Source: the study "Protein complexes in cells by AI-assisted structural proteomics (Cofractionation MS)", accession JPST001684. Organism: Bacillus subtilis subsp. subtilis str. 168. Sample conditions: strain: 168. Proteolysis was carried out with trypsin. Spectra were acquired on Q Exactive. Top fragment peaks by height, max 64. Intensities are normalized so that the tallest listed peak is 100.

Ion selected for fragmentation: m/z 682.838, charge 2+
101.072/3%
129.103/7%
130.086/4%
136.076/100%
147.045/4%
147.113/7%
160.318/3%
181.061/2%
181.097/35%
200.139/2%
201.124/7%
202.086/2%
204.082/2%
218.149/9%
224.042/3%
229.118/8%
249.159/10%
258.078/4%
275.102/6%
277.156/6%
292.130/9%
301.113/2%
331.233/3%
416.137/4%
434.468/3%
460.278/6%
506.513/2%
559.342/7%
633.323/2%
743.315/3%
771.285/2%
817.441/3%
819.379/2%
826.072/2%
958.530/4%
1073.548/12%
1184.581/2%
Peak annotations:
101.07  Q immonium
129.10  y1-H2O
130.09  y1-NH3
136.08  Y immonium
147.11  y1
200.14  y2-H2O
201.12  y2-NH3
218.15  y2
229.12  int VE
275.10  b2-NH3
292.13  b2
301.11  int QDG
331.23  y3
460.28  y4
559.34  y5
958.53  y9
1073.55  y10
1184.58  y11-NH3
Proposed sequence: YQDGDQVVEIAK [99%]
Theoretical neutral mass: 1363.6620 Da
Matched intensity: 67%
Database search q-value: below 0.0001
Protein: Uncharacterized protein YqjE (yqjE, P54542)
Neutral mass: 1363.661 Da